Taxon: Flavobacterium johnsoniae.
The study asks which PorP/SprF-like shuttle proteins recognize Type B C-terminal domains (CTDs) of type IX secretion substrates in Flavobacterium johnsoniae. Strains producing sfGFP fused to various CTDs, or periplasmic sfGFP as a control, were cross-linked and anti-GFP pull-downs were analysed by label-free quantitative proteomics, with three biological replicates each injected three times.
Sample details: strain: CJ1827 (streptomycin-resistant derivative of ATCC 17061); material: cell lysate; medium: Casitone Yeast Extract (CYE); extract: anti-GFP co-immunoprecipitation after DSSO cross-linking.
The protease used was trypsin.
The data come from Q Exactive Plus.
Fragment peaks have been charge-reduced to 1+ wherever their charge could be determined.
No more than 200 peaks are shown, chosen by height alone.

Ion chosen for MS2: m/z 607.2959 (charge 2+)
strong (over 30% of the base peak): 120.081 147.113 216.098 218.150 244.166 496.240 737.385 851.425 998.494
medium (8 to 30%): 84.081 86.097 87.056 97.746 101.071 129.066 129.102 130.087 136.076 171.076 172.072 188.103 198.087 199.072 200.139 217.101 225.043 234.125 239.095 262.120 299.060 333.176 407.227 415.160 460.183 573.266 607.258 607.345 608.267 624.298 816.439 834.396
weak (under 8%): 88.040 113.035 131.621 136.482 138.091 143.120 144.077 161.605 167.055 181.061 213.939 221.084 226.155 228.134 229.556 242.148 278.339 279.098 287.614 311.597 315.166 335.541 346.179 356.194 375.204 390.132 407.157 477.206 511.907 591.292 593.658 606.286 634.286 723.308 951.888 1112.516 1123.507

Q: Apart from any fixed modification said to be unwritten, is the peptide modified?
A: No.

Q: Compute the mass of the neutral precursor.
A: A neutral mass of 1212.577 Da follows from (m/z − 1.00728) × 2.

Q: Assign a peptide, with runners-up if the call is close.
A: TNFNLQYDAK - 0.99

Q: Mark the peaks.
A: 84.081 is K-NH3 immonium, 86.097 is L/I immonium, 87.056 is N immonium, 88.040 is D immonium, 101.071 is Q immonium, 120.081 is F immonium, 129.102 is y1-H2O, 130.087 is y1-NH3, 136.076 is Y immonium, 147.113 is y1, 188.103 is a2, 198.087 is b2-H2O, 199.072 is b2-NH3, 200.139 is y2-H2O, 216.098 is b2, 217.101 is b2 iso1, 218.150 is y2, 228.134 is internal NL, 234.125 is internal NF-CO, 242.148 is internal LQ, 262.120 is internal NF, 279.098 is internal YD, 315.166 is y3-H2O, 333.176 is y3, 356.194 is internal NLQ, 375.204 is internal FNL, 407.157 is internal QYD, 460.183 is b4-NH3, 477.206 is b4, 496.240 is y4, 573.266 is b5-NH3, 624.298 is y5, 737.385 is y6, 834.396 is y7-NH3, 851.425 is y7, 998.494 is y8

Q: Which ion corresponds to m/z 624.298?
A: m/z 624.298 corresponds to y5, i.e. the last 5 residues (QYDAK), charge 1+.